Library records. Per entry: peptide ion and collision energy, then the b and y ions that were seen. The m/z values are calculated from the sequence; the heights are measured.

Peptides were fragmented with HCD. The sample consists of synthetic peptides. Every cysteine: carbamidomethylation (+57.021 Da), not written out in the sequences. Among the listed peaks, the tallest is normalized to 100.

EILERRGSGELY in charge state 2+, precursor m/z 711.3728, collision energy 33
mz 182.081 abund 33 = y1
mz 243.134 abund 32 = b2
mz 295.165 abund 24 = y2
mz 399.235 abund 10 = b6²⁺
mz 427.746 abund 4 = b7²⁺
mz 469.246 abund 87 = y8²⁺
mz 499.773 abund 11 = b9²⁺
mz 564.294 abund 100 = b10²⁺
mz 590.309 abund 7 = y10²⁺
mz 620.836 abund 33 = b11²⁺
mz 646.852 abund 65 = y11²⁺
mz 781.384 abund 13 = y7
mz 1179.612 abund 5 = y10

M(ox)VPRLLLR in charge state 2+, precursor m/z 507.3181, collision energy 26
mz 175.119 abund 100 = y1
mz 247.111 abund 28 = b2
mz 288.203 abund 6 = y2
mz 384.266 abund 20 = y6²⁺
mz 433.800 abund 7 = y7²⁺
mz 514.371 abund 9 = y4
mz 726.433 abund 12 = b6
mz 767.525 abund 11 = y6
mz 839.517 abund 67 = b7

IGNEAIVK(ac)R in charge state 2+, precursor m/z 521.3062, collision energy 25
mz 171.113 abund 26 = b2
mz 175.119 abund 26 = y1
mz 285.156 abund 36 = b3
mz 345.224 abund 35 = y2
mz 414.198 abund 39 = b4
mz 436.253 abund 11 = y7²⁺
mz 444.293 abund 100 = y3
mz 464.764 abund 1 = y8²⁺
mz 485.235 abund 29 = b5
mz 557.377 abund 83 = y4
mz 598.320 abund 10 = b6
mz 628.414 abund 84 = y5
mz 697.388 abund 3 = b7
mz 757.457 abund 18 = y6
mz 871.500 abund 8 = y7
mz 928.521 abund 17 = y8

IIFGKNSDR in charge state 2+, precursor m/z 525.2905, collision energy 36
mz 175.119 abund 26 = y1
mz 227.175 abund 16 = b2
mz 290.146 abund 1 = y2
mz 310.162 abund 6 = y5²⁺
mz 338.672 abund 11 = y6²⁺
mz 377.178 abund 6 = y3
mz 412.206 abund 29 = y7²⁺
mz 468.749 abund 8 = y8²⁺
mz 491.221 abund 23 = y4
mz 619.316 abund 9 = y5
mz 676.337 abund 46 = y6
mz 823.406 abund 100 = y7
mz 936.490 abund 9 = y8

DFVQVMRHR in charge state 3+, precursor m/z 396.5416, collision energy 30
mz 175.119 abund 20 = y1
mz 263.103 abund 8 = b2
mz 300.163 abund 3 = y4²⁺
mz 312.178 abund 4 = y2
mz 349.698 abund 8 = y5²⁺
mz 413.727 abund 47 = y6²⁺
mz 463.261 abund 100 = y7²⁺
mz 536.795 abund 6 = y8²⁺
mz 599.319 abund 2 = y4
mz 698.388 abund 2 = y5

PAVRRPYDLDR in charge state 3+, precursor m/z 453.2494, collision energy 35
mz 169.097 abund 11 = b2
mz 175.119 abund 100 = y1
mz 268.166 abund 2 = b3
mz 290.146 abund 7 = y2
mz 290.688 abund 18 = b5²⁺
mz 339.214 abund 1 = b6²⁺
mz 389.690 abund 10 = y6²⁺
mz 403.230 abund 63 = y3
mz 420.746 abund 2 = b7²⁺
mz 424.267 abund 31 = b4
mz 478.259 abund 80 = b8²⁺
mz 518.257 abund 30 = y4
mz 534.801 abund 8 = b9²⁺
mz 592.315 abund 42 = b10²⁺
mz 681.320 abund 25 = y5
mz 778.373 abund 58 = y6

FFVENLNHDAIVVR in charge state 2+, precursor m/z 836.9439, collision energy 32
mz 175.119 abund 51 = y1
mz 274.187 abund 9 = y2
mz 295.144 abund 100 = b2
mz 373.256 abund 18 = y3
mz 394.213 abund 20 = b3
mz 462.257 abund 4 = y8²⁺
mz 486.340 abund 6 = y4
mz 518.799 abund 5 = y9²⁺
mz 557.377 abund 50 = y5
mz 575.820 abund 40 = y10²⁺
mz 637.298 abund 5 = b5
mz 640.341 abund 21 = y11²⁺
mz 672.404 abund 37 = y6
mz 689.875 abund 57 = y12²⁺
mz 763.410 abund 22 = y13²⁺
mz 809.463 abund 52 = y7
mz 923.506 abund 90 = y8
mz 1036.590 abund 40 = y9
mz 1150.633 abund 52 = y10
mz 1187.548 abund 6 = b10
mz 1279.675 abund 56 = y11
mz 1300.632 abund 7 = b11

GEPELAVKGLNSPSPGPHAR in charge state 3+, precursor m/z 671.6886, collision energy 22
mz 187.071 abund 27 = b2
mz 317.675 abund 20 = y6²⁺
mz 409.717 abund 27 = y8²⁺
mz 453.233 abund 7 = y9²⁺
mz 526.251 abund 13 = b5
mz 595.307 abund 7 = y12²⁺
mz 598.320 abund 13 = b12²⁺
mz 634.342 abund 20 = y6
mz 659.355 abund 13 = y13²⁺
mz 690.362 abund 7 = b14²⁺
mz 708.889 abund 13 = y14²⁺
mz 744.408 abund 40 = y15²⁺
mz 800.950 abund 27 = y16²⁺
mz 818.427 abund 27 = y8
mz 865.471 abund 13 = y17²⁺
mz 913.997 abund 100 = y18²⁺
mz 1195.632 abund 7 = b12

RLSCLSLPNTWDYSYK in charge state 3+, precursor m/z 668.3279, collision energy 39
mz 147.113 abund 32 = y1
mz 259.131 abund 2 = b4²⁺
mz 270.192 abund 7 = b2
mz 310.176 abund 29 = y2
mz 357.224 abund 13 = b3
mz 359.189 abund 14 = b6²⁺
mz 397.208 abund 34 = y3
mz 517.255 abund 78 = b4
mz 560.271 abund 49 = y4
mz 587.264 abund 2 = y9²⁺
mz 630.339 abund 27 = b5
mz 675.298 abund 35 = y5
mz 717.371 abund 100 = b6
mz 830.455 abund 49 = b7
mz 861.378 abund 21 = y6
mz 962.425 abund 19 = y7
mz 1041.551 abund 3 = b9
mz 1076.468 abund 16 = y8
mz 1173.521 abund 18 = y9

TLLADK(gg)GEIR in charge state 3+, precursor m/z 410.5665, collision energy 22
mz 175.119 abund 3 = y1
mz 215.139 abund 27 = b2
mz 288.203 abund 7 = y2
mz 328.223 abund 3 = b3
mz 358.706 abund 6 = y5²⁺
mz 416.220 abund 13 = y6²⁺
mz 417.246 abund 3 = y3
mz 451.738 abund 27 = y7²⁺
mz 474.267 abund 17 = y4
mz 508.280 abund 100 = y8²⁺
mz 514.287 abund 1 = b5
mz 564.822 abund 6 = y9²⁺
mz 716.405 abund 3 = y5
mz 831.432 abund 7 = y6
mz 902.469 abund 4 = y7

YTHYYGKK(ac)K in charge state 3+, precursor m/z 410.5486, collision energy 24
mz 147.113 abund 6 = y1
mz 251.671 abund 1 = y4²⁺
mz 265.118 abund 11 = b2
mz 333.203 abund 2 = y5²⁺
mz 402.177 abund 10 = b3
mz 414.734 abund 12 = y6²⁺
mz 445.313 abund 3 = y3
mz 483.264 abund 100 = y7²⁺
mz 502.335 abund 12 = y4
mz 533.788 abund 88 = y8²⁺
mz 565.241 abund 2 = b4
mz 665.398 abund 16 = y5
mz 828.461 abund 23 = y6